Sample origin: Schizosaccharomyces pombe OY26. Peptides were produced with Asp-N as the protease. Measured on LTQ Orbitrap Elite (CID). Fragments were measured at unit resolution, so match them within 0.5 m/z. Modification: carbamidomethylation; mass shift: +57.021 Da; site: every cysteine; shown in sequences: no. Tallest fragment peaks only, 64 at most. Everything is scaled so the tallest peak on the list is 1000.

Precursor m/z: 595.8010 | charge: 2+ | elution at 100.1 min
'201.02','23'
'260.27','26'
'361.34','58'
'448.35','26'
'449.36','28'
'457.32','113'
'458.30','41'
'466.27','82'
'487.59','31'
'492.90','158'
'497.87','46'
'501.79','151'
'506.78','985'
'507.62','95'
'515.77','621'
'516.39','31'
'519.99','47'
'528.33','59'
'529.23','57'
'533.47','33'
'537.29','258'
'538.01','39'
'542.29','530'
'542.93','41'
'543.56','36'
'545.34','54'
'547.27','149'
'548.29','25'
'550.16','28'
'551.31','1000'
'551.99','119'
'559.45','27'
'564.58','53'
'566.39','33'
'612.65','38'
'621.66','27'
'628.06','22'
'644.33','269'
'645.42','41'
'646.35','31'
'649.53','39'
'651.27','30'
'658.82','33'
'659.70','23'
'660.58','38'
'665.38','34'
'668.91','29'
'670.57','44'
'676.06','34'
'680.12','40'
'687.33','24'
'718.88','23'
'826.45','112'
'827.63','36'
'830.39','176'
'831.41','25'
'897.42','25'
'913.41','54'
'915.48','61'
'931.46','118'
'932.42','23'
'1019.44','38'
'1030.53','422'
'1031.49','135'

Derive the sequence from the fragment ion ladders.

The neutral mass of the precursor (m/z 595.8010, 2+) is 1189.587 Da.

We read the y series from the C-terminus, starting from water plus a proton (19.018):
y ion 260.27: +241.25 = possibly K/Q + L/I
y ion 361.34: +101.07 = T
y ion 547.27: +185.93 = W
The whole peptide (MH+) lies 643.32 above the last y ion, matching a gap, left open

b-ion series, N-terminus onward, starting at 1.007 (a proton):
b ion 545.34: +544.33 = a gap, left open
b ion 644.33: +98.99 = V
b ion 830.39: +186.06 = W
b ion 931.46: +101.07 = T
b ion 1030.53: +99.07 = V
End of the b ladder to MH+ - H2O: 142.05 = tentatively A + A

So far the sequence reads <544.33>VWTV<142.05>, with masses in place of the unread parts.

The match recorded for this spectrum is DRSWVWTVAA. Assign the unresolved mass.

- DRSW: calculated 544.239, observed 544.33
- AA: calculated 142.074, observed 142.05
Whole peptide: calculated 1189.588 Da, measured 1189.587.

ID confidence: 99%
Annotated peaks:
mz,ion
260.27,y3
361.34,y4
457.32,b7-H2O^2+
466.27,b7^2+
506.78,b8-H2O^2+
515.77,b8^2+
528.33,b4-NH3
542.29,b9-H2O^2+
545.34,b4
547.27,y5
548.29,y5 isotope
551.31,b9^2+
644.33,b5
645.42,b5 isotope
830.39,b6
831.41,b6 isotope
913.41,b7-H2O
931.46,b7
932.42,b7 isotope
1030.53,b8
1031.49,b8 isotope